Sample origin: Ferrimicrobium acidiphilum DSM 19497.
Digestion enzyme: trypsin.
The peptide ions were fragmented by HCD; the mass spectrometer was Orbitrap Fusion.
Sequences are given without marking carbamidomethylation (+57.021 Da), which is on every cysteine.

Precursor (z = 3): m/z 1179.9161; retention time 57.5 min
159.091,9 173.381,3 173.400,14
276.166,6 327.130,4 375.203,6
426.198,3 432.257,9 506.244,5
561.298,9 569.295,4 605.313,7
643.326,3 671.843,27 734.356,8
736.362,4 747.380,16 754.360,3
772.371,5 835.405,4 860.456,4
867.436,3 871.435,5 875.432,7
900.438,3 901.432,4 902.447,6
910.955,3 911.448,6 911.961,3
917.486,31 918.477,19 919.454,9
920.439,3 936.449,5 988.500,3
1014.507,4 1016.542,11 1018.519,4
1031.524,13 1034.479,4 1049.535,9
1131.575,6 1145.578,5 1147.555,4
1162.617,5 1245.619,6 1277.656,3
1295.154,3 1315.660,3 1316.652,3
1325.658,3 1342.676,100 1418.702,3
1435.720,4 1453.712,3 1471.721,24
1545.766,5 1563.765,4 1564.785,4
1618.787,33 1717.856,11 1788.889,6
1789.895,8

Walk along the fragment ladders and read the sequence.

Precursor m/z 1179.9161, charge 3+, neutral mass 3536.726 Da.

y series, reading in from the C-terminus, initial value water plus a proton (19.018):
y2 276.166: +257.148 = perhaps E + K, or R + T (order unknown)
y ion 432.257: +156.091 = perhaps R, or G + V (order unknown)
y ion 561.298: +129.041 = E
y ion 747.380: +186.082 = W
y ion 860.456: +113.076 = L/I
y ion 917.486: +57.030 = G
y ion 1016.542: +99.056 = V
y ion 1131.575: +115.033 = D
y ion 1245.619: +114.044 = N
y ion 1342.676: +97.057 = P
y ion 1471.721: +129.045 = E
y ion 1618.787: +147.066 = F
y ion 1717.856: +99.069 = V
y ion 1788.889: +71.033 = A
Whole peptide (MH+) minus the last y ion: 1748.84 = a stretch of undetermined residues

Starting from a proton (1.007), the b series reads from the N-terminus:
b ion 375.203: +374.196 = a stretch of undetermined residues
b ion 506.244: +131.041 = M
b ion 605.313: +99.069 = V
b ion 734.356: +129.043 = E
b ion 835.405: +101.049 = T
b ion 936.449: +101.044 = T
b ion 1049.535: +113.086 = L/I
b ion 1162.617: +113.082 = L/I
b ion 1277.656: +115.039 = D
b ion 1435.720: +158.064 = perhaps A + S, or G + T (order unknown)
b ion 1563.765: +128.045 = Q

b 1563.765 plus y 1788.889 differs from the neutral mass plus two protons by 186.09 = W

Partial sequence: (374.196 Da)MVETTLLD(158.064 Da)QWAVFEPNDVGLWE(156.091 Da)(257.148 Da). I and L are not distinguished.

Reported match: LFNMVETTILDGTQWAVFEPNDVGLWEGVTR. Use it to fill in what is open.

The gap of 374.196 is LFN, calculated 374.195.
The gap of 158.064 is GT, calculated 158.069.
The gap of 156.091 is GV, calculated 156.090.
The gap of 257.148 is TR, calculated 257.149.
Peptide mass: 3536.729 Da (calculated).

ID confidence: 99%
Fragment ions:
imm. W	159.091
y2	276.166
internal PND	327.130
b3	375.203
internal PNDV	426.198
y4	432.257
b4	506.244
y5	561.298
b5	605.313
y12^2	671.843
b6	734.356
y13^2	736.362
y6	747.380
b7	835.405
y7	860.456
y8	917.486
b8	936.449
y9	1016.542
b9-H2O	1031.524
b9	1049.535
y10	1131.575
b10	1162.617
y11	1245.619
b11	1277.656
b12-H2O	1316.652
y12-NH3	1325.658
y12	1342.676
b13-NH3	1418.702
b13	1435.720
y13-H2O	1453.712
y13	1471.721
b14-H2O	1545.766
b14	1563.765
y14	1618.787
y15	1717.856
y16	1788.889
y16 isotope	1789.895